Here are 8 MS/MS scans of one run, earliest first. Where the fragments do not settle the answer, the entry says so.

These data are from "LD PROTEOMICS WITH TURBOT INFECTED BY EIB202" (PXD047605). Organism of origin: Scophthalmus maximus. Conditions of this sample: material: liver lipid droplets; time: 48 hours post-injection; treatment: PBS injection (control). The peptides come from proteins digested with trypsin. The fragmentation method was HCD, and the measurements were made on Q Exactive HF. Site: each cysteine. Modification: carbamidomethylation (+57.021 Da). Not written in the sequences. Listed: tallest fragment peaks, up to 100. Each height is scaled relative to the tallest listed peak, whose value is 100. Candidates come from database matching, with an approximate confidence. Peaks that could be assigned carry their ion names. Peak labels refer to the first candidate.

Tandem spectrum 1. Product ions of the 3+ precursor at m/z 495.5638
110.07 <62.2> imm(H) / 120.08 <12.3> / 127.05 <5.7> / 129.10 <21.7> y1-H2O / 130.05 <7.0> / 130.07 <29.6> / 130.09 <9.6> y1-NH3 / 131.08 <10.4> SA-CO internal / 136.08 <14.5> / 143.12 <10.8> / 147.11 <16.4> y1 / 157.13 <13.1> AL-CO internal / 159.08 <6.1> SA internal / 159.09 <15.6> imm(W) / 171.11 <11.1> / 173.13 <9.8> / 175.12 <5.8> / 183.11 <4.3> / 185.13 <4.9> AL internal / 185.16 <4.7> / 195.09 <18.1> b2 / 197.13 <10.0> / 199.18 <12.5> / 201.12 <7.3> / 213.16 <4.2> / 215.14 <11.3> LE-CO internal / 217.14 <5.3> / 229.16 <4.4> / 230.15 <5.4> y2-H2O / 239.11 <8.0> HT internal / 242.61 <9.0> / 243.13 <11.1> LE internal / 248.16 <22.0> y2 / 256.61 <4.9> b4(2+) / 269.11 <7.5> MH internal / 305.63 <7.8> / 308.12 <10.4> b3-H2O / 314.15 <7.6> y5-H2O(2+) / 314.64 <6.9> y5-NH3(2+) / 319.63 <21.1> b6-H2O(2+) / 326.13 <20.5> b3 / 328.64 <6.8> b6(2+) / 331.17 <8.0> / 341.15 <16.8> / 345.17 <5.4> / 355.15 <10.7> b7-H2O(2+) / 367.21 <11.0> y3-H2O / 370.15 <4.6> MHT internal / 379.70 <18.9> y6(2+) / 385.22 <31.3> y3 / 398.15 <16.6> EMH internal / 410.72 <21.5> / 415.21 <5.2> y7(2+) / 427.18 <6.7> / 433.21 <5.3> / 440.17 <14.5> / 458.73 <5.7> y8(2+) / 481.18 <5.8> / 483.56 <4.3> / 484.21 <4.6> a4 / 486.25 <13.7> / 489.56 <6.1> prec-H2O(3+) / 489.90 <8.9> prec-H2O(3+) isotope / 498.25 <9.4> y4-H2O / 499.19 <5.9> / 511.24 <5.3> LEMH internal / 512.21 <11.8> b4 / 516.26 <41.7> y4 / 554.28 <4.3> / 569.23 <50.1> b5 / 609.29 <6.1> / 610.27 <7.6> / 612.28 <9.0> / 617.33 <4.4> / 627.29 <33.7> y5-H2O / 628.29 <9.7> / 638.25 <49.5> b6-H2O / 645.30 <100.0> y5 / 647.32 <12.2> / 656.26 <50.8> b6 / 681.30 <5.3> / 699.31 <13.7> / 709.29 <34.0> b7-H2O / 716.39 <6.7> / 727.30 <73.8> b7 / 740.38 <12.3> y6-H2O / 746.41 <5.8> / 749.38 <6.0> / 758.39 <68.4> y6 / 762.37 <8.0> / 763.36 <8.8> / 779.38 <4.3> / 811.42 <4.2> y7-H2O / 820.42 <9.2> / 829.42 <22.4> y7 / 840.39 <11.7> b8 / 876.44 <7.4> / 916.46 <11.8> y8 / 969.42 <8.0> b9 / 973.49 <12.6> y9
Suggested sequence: HGMWGSALEMHTK
Chance of being right: 99%
Could also be: none in contention
PTMs: none

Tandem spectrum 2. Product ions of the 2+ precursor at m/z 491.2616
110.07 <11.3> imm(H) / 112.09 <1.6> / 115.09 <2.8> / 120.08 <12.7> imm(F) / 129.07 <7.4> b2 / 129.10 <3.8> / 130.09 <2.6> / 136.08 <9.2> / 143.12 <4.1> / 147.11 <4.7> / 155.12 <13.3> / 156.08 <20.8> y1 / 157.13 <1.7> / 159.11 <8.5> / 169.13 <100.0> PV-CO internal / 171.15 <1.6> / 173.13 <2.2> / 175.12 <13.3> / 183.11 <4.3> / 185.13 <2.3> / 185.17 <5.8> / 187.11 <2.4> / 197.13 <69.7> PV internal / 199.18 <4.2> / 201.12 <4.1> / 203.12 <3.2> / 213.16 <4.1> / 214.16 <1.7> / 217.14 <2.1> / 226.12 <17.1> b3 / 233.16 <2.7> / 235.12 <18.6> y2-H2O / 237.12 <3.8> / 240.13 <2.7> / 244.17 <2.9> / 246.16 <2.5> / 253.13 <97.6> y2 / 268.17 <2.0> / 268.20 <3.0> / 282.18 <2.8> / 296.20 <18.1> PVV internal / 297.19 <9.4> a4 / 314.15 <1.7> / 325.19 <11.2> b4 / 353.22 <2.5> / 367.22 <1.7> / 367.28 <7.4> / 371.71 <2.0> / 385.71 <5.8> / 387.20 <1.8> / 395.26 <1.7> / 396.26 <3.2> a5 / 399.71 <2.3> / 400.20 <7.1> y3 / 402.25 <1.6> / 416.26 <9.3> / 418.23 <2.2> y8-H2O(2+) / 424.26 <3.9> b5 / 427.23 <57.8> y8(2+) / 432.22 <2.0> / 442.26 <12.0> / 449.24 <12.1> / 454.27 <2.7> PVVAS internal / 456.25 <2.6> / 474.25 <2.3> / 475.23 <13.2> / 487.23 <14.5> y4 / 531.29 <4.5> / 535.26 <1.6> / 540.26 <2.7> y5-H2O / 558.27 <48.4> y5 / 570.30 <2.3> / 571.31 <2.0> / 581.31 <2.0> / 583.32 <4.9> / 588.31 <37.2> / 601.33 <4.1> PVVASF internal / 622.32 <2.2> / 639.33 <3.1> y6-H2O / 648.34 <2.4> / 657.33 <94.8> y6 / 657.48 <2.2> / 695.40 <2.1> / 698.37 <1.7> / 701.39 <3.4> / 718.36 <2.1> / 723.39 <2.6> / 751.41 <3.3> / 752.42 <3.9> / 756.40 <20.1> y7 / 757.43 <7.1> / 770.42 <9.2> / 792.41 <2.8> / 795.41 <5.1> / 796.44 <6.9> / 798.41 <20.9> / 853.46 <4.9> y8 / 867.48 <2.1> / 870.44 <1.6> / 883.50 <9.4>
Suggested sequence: GAPVVASFPH
Chance of being right: 99%
Could also be: none in contention
PTMs: none; Peptide ends: one end was not made by the enzyme

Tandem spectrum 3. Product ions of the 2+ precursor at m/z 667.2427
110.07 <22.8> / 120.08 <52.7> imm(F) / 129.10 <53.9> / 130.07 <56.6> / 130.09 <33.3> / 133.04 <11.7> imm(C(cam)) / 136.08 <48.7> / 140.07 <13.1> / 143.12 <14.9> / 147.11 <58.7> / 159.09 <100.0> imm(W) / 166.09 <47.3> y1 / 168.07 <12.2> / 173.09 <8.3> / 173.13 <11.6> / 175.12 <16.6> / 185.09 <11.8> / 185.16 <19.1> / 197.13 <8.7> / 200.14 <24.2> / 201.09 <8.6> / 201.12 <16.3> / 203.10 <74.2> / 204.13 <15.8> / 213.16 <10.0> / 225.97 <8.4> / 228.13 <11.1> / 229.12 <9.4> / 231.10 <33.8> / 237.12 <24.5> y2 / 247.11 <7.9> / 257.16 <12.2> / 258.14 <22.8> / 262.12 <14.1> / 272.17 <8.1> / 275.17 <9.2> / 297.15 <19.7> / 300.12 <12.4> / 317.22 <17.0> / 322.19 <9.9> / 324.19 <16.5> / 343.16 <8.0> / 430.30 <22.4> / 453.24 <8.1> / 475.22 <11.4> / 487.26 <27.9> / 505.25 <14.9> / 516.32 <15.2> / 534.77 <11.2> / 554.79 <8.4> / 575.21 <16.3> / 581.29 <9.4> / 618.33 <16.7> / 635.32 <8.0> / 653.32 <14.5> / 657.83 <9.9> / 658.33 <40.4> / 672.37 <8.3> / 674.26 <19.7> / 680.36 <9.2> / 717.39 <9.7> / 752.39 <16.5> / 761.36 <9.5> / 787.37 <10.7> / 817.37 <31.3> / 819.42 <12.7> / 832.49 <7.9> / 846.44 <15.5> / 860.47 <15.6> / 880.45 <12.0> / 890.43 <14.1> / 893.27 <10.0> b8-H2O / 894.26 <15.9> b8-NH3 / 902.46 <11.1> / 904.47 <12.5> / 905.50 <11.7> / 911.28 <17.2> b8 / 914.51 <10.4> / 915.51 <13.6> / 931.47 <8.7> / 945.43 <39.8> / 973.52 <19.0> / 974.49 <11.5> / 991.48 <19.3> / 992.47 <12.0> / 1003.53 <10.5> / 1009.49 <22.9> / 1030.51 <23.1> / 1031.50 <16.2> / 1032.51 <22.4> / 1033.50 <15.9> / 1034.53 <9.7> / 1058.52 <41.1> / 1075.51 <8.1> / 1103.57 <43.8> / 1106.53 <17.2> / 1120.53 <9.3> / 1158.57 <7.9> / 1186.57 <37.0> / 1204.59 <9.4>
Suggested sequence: NQGM[Oxidation]CGSCWAF
Chance of being right: 40%
Could also be: something else 60%

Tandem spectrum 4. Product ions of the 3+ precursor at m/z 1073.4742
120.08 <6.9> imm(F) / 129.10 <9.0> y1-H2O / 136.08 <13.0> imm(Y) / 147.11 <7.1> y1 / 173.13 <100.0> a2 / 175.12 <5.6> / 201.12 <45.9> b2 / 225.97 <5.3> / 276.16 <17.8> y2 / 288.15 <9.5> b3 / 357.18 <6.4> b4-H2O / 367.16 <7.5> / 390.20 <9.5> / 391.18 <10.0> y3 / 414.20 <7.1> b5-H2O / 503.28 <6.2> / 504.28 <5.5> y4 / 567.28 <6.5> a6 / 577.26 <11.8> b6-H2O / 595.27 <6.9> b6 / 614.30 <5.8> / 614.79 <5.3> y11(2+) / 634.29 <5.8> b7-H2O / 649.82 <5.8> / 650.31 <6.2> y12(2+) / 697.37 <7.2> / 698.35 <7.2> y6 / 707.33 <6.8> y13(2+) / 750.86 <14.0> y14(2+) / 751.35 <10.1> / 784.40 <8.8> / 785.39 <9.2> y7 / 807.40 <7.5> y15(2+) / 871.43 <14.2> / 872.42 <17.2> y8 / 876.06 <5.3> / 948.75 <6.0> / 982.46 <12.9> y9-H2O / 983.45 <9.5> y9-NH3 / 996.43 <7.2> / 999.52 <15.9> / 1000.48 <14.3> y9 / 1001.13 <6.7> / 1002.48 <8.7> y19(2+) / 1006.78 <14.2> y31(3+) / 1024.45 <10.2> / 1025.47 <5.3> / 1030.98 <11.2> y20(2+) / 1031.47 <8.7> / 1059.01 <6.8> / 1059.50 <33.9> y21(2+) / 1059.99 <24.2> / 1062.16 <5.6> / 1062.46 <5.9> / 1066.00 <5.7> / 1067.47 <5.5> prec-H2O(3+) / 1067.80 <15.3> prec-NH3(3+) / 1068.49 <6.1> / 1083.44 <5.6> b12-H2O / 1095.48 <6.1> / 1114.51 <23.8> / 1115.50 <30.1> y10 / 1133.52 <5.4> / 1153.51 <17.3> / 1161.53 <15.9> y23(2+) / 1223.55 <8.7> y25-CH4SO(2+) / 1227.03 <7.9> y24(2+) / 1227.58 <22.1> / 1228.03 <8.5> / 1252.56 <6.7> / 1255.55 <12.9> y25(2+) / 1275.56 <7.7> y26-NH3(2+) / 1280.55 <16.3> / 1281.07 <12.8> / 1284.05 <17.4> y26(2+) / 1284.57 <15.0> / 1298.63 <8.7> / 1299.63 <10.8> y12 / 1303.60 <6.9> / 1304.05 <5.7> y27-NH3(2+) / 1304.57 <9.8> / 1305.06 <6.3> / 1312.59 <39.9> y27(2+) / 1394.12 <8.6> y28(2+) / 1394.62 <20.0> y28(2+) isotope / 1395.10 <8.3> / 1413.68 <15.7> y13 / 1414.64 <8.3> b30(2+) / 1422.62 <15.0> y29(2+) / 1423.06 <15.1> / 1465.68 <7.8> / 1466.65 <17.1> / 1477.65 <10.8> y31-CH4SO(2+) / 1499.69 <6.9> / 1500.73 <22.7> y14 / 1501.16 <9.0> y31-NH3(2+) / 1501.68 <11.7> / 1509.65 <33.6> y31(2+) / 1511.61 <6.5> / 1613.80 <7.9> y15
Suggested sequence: TVSSGYGGGMGM[Oxidation]GGGGFELSNALDQSSGHLN[Deamidated]EK
Chance of being right: 60%
Could also be: TVSSGYGGGM[Oxidation]GMGGGGFELSNALDQSSGHLN[Deamidated]EK 20%; TVSSGYGGGM[Oxidation]GMGGGGFELSNALDQ[Deamidated]SSGHLNEK 5%; TVSSGYGGGM[Oxidation]GMGGGGFELSN[Deamidated]ALDQSSGHLNEK 5%
Too few site-determining ions to place the modification firmly.

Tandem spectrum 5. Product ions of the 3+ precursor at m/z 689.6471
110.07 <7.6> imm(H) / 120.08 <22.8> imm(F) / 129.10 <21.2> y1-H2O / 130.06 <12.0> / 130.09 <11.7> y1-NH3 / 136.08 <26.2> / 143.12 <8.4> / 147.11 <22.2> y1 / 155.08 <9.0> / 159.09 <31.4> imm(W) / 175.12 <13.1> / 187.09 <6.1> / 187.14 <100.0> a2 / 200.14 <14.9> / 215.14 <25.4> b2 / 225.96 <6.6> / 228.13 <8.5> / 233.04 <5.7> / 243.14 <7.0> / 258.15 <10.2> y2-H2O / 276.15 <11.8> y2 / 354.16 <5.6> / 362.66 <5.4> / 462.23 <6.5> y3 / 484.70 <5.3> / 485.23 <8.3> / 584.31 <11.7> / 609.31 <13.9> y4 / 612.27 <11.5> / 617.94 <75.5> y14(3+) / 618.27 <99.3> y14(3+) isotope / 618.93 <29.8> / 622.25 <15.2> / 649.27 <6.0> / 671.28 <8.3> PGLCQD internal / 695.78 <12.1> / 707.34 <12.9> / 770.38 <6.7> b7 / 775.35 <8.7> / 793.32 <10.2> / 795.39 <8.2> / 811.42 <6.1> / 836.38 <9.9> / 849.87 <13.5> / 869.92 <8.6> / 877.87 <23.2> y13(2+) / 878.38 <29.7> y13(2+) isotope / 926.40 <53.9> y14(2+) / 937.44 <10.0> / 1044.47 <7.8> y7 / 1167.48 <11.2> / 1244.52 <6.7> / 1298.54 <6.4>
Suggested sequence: TIPGLCQDHCFQFWEK via the M+1 peak
Chance of being right: 99%
Could also be: none in contention
PTMs: only the fixed ones

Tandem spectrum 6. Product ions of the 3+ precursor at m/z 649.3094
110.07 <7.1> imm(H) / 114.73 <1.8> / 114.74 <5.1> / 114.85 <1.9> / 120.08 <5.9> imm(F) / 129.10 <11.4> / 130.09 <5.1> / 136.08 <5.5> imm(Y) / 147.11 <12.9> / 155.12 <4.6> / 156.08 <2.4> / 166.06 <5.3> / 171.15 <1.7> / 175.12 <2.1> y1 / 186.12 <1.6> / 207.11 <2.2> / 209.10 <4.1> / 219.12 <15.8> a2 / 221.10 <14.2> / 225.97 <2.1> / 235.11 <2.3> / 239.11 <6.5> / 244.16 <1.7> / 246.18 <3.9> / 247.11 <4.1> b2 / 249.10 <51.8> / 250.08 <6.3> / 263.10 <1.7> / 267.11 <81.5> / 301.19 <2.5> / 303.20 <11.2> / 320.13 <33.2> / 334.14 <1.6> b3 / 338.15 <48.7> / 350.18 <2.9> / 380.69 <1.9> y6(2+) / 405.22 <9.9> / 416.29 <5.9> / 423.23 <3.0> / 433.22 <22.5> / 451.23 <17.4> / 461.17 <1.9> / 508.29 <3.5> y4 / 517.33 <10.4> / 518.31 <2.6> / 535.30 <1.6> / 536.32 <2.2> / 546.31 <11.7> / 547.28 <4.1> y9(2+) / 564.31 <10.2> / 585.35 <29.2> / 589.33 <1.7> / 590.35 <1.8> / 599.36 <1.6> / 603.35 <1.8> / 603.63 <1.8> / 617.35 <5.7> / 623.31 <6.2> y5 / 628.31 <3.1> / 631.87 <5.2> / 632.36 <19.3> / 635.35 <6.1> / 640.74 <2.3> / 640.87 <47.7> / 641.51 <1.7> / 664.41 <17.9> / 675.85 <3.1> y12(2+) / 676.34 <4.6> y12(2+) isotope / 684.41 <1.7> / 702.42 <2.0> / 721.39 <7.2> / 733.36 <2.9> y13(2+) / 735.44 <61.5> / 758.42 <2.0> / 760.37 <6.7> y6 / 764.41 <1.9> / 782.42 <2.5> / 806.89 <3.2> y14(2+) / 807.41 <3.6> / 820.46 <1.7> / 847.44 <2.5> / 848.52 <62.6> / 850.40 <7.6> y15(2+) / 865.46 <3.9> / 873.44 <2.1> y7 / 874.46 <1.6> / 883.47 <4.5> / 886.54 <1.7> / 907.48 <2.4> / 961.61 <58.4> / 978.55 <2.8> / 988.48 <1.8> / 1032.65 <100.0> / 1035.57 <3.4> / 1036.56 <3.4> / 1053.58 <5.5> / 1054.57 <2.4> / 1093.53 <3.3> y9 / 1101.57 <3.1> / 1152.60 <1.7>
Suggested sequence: M[Oxidation]VSFDGSLGYLHN[Deamidated]GLYR
Chance of being right: 70%
Could also be: something else 30%

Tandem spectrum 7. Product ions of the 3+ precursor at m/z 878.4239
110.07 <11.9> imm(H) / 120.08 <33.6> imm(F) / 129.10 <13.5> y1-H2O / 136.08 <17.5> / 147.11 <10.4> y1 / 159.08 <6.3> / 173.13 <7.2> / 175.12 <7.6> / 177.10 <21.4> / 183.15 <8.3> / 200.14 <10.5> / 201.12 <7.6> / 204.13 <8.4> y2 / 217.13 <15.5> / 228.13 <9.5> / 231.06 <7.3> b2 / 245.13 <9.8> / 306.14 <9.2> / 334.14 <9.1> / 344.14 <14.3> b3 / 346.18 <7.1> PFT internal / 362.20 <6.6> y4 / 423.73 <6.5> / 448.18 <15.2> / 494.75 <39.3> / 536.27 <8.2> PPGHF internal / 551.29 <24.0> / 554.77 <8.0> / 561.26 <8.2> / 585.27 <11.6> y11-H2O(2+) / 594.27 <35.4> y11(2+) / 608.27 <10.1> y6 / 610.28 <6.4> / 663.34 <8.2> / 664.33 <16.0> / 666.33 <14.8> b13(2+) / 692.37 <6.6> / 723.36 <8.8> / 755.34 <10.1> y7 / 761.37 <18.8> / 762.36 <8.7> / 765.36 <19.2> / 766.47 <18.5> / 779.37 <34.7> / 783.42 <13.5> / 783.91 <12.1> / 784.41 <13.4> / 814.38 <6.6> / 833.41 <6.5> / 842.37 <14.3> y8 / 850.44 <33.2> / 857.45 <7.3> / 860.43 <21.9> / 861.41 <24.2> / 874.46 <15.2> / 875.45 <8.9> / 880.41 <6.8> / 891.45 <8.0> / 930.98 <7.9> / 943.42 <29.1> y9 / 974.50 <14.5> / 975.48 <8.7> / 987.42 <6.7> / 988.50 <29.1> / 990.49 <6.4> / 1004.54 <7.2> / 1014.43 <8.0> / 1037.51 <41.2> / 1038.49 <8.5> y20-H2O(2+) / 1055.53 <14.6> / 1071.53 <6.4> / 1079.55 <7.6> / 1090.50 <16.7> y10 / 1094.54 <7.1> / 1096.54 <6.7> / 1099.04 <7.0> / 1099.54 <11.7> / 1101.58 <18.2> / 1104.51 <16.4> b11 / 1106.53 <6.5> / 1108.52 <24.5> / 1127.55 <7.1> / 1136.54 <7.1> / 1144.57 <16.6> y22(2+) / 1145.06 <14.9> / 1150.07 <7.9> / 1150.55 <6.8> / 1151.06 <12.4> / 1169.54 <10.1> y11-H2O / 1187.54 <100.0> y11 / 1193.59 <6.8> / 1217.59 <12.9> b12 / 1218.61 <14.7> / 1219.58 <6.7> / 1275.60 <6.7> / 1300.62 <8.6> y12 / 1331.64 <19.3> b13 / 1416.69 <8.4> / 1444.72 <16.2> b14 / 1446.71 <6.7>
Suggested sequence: DDIPPGHFPGAINLPFTSFMDASGK via the M+2 peak
Chance of being right: 99%
Could also be: none in contention
PTMs: none

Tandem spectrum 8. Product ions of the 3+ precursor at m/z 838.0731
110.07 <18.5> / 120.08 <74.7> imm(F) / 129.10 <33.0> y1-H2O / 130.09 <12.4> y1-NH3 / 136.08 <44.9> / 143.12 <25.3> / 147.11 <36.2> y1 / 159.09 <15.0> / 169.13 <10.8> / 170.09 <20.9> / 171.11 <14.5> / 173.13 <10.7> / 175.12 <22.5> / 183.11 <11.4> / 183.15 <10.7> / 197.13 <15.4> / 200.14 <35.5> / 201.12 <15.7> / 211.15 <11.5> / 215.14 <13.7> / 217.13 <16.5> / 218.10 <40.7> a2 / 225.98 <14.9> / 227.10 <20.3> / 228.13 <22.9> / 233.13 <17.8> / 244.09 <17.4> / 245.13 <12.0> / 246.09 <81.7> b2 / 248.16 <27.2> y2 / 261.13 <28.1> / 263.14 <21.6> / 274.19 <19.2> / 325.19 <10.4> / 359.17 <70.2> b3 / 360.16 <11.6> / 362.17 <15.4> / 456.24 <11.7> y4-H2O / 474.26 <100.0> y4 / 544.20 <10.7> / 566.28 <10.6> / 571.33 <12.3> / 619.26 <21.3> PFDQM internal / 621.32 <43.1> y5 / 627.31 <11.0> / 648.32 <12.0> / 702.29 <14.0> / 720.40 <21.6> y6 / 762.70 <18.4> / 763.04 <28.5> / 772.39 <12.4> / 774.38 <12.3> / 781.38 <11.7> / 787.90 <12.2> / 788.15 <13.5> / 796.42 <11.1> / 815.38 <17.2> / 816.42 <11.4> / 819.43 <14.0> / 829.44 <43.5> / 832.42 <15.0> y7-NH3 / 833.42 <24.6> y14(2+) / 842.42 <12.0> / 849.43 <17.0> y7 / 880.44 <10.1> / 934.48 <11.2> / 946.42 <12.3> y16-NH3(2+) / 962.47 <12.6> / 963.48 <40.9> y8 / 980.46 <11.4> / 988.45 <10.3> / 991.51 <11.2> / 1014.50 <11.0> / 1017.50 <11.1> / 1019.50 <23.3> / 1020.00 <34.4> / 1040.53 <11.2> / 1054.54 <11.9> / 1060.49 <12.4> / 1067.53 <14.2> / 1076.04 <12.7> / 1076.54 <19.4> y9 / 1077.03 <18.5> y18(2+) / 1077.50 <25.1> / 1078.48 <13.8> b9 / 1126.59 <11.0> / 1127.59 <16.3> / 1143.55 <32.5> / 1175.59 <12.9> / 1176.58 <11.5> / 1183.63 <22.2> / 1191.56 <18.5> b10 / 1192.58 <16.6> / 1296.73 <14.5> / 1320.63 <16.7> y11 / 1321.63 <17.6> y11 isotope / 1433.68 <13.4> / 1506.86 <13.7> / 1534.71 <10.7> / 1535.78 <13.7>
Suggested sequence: NMIPFDQMTIEDLNEVFPETK via the M+1 peak
Chance of being right: 90%
Could also be: none in contention
PTMs: none